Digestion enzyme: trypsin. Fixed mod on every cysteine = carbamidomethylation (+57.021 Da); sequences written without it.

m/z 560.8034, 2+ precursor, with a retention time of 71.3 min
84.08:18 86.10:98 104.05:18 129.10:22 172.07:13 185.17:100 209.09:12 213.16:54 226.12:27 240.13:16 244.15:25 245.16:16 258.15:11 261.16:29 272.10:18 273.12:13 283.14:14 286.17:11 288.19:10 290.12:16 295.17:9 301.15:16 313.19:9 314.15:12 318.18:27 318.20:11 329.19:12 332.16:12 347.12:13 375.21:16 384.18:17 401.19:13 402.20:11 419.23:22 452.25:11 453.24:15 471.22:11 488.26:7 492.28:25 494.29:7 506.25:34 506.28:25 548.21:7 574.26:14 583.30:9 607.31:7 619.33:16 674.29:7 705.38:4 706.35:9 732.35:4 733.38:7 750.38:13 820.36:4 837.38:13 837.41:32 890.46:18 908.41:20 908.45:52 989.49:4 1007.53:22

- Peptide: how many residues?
  Residues: 11.

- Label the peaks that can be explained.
  y2 261.16 | y3 318.18 | y4 419.23 | y5 506.25 | y6 619.33 | y7 750.38 | y8 837.41 | y9 908.45 | y10 1007.53 | b2 213.16 | y3-NH3 301.15 | y4-NH3 402.20 | y10-H2O 989.49 | internal-SML-H2O 314.15 | internal-SML 332.16 | M immonium 104.05

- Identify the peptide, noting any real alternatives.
  IVASMLSTGNK - 99%

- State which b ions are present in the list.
  b2.

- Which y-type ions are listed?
  y2, y3, y4, y5, y6, y7, y8, y9 and y10.

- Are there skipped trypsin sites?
  Missed cleavages: none.

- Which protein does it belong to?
  KpsF/GutQ family sugar-phosphate isomerase (HG562_07070, A0AAE7PK64, Helicobacter pylori), residues 67 to 77; number of other genes with the same peptide: 1.